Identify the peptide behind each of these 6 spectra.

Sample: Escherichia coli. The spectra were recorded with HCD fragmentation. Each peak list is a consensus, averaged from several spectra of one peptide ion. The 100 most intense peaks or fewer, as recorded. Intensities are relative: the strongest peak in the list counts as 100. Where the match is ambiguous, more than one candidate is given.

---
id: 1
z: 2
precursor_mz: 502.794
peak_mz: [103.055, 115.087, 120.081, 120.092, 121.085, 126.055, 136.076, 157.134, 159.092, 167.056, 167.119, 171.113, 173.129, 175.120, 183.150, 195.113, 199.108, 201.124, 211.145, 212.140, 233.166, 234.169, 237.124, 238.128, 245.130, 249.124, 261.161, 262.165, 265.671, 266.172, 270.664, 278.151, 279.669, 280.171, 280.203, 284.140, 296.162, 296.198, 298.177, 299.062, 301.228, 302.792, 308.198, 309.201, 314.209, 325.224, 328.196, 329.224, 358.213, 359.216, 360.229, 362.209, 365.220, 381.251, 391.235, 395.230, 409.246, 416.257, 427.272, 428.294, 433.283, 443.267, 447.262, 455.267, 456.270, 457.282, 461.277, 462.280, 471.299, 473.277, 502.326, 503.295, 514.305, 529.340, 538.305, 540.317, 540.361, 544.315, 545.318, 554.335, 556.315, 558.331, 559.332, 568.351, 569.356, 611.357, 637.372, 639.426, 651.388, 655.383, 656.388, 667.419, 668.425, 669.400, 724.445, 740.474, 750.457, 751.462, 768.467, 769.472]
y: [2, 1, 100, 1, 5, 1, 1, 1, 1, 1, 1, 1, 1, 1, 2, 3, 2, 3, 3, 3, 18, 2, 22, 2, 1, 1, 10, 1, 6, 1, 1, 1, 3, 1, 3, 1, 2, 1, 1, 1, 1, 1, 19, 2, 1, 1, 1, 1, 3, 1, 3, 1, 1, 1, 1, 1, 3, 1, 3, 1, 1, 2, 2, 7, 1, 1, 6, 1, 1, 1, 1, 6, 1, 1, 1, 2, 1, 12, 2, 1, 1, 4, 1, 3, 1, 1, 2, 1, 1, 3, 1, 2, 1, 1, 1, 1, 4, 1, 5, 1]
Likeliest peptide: FIVTPPLFA (near certain, 99%)
PTMs: none | Theoretical neutral mass: 1003.5743 Da | Source protein: Chaperone protein FimC (fimC, P31697)
Peak identities: 120.08 imm. F; 121.09 imm. F 13C; 167.12 int. PP-CO; 171.11 int. TP-CO; 173.13 int. VT-CO; 183.15 int. PL-CO; 195.11 int. PP; 199.11 int. TP; 201.12 int. VT; 211.15 int. PL; 233.17 a2; 234.17 a2 13C; 237.12 y2; 238.13 y2 13C; 261.16 b2; 262.17 b2 13C; 278.15 int. TPP-H2O; 280.17 int. VTP-H2O; 296.16 int. TPP; 296.20 int. IVT-H2O; 298.18 int. VTP; 308.20 int. PPL; 309.20 int. PPL 13C; 314.21 int. IVT; 358.21 int. PLF; 359.22 int. PLF 13C; 360.23 b3; 395.23 int. VTPP; 409.25 int. TPPL; 433.28 a4; 443.27 b4-H2O; 447.26 y4; 455.27 int. PPLF; 456.27 int. PPLF 13C; 461.28 b4; 462.28 b4 13C; 540.32 b5-H2O; 544.32 y5; 545.32 y5 13C; 558.33 b5; 559.33 b5 13C; 637.37 b6-H2O; 655.38 b6; 656.39 b6 13C; 740.47 a7; 750.46 b7-H2O; 751.46 b7-H2O 13C; 768.47 b7; 769.47 b7 13C

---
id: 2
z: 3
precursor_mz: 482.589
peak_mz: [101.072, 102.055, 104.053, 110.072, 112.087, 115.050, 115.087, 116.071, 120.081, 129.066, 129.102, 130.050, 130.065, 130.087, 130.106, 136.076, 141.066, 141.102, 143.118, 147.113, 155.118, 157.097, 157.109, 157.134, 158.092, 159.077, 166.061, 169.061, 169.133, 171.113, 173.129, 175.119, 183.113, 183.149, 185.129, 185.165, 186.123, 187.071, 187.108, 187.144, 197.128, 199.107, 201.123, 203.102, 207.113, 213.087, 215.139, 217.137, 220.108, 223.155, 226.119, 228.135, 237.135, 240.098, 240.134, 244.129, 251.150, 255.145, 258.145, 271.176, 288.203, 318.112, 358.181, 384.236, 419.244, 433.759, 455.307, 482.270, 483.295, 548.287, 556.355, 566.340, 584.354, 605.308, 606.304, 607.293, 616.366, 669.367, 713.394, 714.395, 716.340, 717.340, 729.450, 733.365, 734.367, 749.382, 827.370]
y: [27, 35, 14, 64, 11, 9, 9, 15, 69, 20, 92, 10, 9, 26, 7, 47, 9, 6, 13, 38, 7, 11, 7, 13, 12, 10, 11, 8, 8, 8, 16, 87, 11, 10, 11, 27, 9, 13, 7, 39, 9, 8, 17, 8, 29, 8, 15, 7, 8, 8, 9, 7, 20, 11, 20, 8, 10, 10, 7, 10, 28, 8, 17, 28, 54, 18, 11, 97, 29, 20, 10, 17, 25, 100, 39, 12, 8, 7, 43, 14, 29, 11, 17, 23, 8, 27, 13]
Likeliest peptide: GGLRVTEQGEMIR (near certain, 99%)
PTMs: none | Theoretical neutral mass: 1444.7456 Da | Source protein: Phosphoenolpyruvate carboxylase (ppc, P00864)
Peak identities: 101.07 imm. Q; 102.06 imm. E; 104.05 imm. M; 112.09 imm. R-NH3; 115.05 b2; 157.11 y1-H2O; 158.09 y1-NH3; 175.12 y1; 228.14 b3; 271.18 y2-NH3; 288.20 y2; 318.11 int. GEM; 358.18 y6-H2O^2; 384.24 b4; 419.24 y3; 548.29 y4; 556.36 a6; 566.34 b6-H2O; 584.35 b6; 605.31 y5; 606.30 y5 13C; 713.39 b7; 714.40 b7 13C; 716.34 y6-NH3; 717.34 y6-NH3 13C; 733.37 y6; 734.37 y6 13C

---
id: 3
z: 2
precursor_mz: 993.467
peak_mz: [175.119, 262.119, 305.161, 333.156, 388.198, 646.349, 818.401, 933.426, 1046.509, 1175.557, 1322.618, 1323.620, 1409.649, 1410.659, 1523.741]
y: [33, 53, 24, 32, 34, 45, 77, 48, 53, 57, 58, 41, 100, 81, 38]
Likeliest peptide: GFGAMLSFELDGDEQTLR (near certain, 99%)
PTMs: none | Theoretical neutral mass: 1984.9200 Da | Source protein: Cystathionine gamma-synthase (metB, P00935)
Peak identities: 175.12 y1; 262.12 b3; 305.16 a4; 333.16 b4; 646.35 y5; 818.40 y7; 933.43 y8; 1046.51 y9; 1175.56 y10; 1322.62 y11; 1323.62 y11 13C; 1409.65 y12; 1410.66 y12 13C

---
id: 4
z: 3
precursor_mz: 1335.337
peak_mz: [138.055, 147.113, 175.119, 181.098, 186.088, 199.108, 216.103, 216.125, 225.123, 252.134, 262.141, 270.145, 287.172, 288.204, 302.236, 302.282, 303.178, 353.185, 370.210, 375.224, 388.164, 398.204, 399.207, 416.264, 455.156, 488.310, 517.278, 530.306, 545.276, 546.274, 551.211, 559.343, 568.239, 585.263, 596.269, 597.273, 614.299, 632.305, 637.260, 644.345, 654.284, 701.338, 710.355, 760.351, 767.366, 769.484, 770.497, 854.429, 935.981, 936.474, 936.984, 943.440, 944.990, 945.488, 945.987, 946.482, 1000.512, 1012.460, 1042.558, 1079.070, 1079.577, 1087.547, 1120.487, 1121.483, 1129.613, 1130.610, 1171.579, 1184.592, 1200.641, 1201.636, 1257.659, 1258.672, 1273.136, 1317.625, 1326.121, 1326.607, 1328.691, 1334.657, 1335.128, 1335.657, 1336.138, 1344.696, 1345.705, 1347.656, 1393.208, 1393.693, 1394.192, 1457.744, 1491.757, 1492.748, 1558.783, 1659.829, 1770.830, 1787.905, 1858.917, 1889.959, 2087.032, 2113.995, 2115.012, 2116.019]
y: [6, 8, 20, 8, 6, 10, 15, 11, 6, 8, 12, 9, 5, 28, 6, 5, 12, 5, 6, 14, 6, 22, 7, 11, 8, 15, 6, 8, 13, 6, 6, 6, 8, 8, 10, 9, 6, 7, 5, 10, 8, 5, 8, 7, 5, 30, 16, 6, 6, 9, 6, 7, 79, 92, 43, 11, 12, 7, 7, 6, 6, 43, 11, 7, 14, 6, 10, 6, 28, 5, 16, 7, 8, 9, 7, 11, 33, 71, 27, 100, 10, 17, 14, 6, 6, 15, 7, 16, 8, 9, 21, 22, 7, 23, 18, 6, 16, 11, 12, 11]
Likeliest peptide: FTSN(deam)IKGLTQAARN(deam)AN(deam)DGISLAQTAEGALSEINNNLQR (very likely, 85%)
PTMs: deamidation on N4, deamidation on N14 and deamidation on N16 | Theoretical neutral mass: 4002.9883 Da
Peak identities: 175.12 y1; 303.18 y2; 416.26 y3; 530.31 y4; 644.35 y5; 1000.51 y8; 1087.55 y9; 1200.64 y10; 1201.64 y10 13C; 1328.69 y12; 1393.69 b28-H2O^2; 1394.19 b28-H2O^2 13C; 1457.74 y13; 1558.78 b15-NH3

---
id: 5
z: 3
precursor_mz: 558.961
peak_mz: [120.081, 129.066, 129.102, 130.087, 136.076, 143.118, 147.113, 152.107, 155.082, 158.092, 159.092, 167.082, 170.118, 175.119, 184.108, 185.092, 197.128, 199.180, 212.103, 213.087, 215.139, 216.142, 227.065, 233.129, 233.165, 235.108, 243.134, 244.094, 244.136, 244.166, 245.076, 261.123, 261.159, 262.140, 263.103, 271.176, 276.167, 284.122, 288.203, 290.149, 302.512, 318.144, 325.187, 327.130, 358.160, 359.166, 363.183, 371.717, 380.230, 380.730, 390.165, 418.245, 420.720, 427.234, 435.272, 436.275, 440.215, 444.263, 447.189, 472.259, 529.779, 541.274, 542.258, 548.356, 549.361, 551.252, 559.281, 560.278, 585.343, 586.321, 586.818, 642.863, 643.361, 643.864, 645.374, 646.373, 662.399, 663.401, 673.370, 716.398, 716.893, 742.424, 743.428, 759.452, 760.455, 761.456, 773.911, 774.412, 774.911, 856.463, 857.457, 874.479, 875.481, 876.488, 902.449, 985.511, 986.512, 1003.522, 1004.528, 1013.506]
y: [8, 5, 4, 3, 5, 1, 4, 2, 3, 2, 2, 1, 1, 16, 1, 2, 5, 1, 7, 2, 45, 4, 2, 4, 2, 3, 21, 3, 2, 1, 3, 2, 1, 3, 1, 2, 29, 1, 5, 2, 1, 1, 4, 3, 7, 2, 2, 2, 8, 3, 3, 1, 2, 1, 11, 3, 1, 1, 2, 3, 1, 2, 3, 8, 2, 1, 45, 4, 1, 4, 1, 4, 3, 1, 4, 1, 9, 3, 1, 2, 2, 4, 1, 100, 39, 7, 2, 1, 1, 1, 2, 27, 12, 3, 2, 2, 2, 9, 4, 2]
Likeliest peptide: GADFLLRPEELATDK (very likely, 90%)
PTMs: none | Theoretical neutral mass: 1673.8625 Da
Peak identities: 120.08 imm. F; 129.07 b2; 129.10 y1-H2O; 130.09 y1-NH3; 147.11 y1; 244.09 b3; 262.14 y2; 427.23 b8-NH3^2; 529.78 y9^2; 586.32 y10^2; 586.82 y10^2 13C; 642.86 y11^2; 643.36 y11^2 13C; 643.86 y11^2 13C2; 716.40 y12^2; 716.89 y12^2 13C; 773.91 y13^2; 774.41 y13^2 13C; 774.91 y13^2 13C2; 902.45 y8

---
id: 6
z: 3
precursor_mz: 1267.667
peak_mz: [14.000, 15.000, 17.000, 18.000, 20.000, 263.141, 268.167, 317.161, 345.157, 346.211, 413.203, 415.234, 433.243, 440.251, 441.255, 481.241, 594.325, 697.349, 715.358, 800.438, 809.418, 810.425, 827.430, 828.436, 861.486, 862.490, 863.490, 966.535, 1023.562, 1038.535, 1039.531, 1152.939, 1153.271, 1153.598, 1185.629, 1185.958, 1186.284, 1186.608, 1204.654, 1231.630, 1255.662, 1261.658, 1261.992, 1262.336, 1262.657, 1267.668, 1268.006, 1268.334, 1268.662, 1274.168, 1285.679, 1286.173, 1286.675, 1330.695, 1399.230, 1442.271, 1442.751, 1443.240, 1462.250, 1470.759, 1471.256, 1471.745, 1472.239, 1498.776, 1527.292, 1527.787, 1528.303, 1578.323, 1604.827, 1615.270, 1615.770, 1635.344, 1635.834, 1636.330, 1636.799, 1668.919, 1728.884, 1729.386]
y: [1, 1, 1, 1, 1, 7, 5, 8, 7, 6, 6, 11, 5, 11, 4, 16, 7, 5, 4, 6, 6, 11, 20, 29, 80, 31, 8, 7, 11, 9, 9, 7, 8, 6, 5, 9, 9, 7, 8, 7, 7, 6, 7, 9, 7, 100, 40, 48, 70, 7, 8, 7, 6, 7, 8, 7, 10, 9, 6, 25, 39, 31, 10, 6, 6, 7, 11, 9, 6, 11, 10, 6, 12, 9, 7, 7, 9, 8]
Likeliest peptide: FVVSVDTGLSHLTAALDRPNITVYGPTDPGLIGGYGK (very likely, 90%)
PTMs: none | Theoretical neutral mass: 3799.9785 Da | Source protein: Lipopolysaccharide heptosyltransferase 1 (waaC, P24173)
Peak identities: 263.14 int. VY; 268.17 int. PGL; 346.21 b3; 415.23 b4-H2O; 433.24 b4; 481.24 y5; 594.33 y6; 861.49 y9; 862.49 y9 13C; 863.49 y9 13C2; 1038.54 b20-H2O^2; 1185.63 y35^3; 1185.96 y35^3 13C; 1186.28 y35^3 13C2; 1186.61 y35^3 13C3; 1231.63 y13; 1255.66 b12; 1261.66 precursor-H2O^3; 1261.99 precursor-H2O^3 13C; 1262.34 precursor-H2O^3 13C2; 1262.66 precursor-H2O^3 13C3; 1267.67 precursor^3; 1268.01 precursor^3 13C; 1268.33 precursor^3 13C2; 1268.66 precursor^3 13C3; 1285.68 b24^2; 1286.17 b24^2 13C; 1286.68 b24^2 13C2; 1442.27 y28^2; 1442.75 y28^2 13C; 1443.24 y28^2 13C2; 1462.25 b28-NH3^2; 1470.76 b28^2; 1471.26 b28^2 13C; 1471.75 b28^2 13C2; 1472.24 b28^2 13C3; 1498.78 b15; 1527.29 y30^2; 1527.79 y30^2 13C; 1528.30 y30^2 13C2; 1635.34 y32^2; 1635.83 y32^2 13C; 1636.33 y32^2 13C2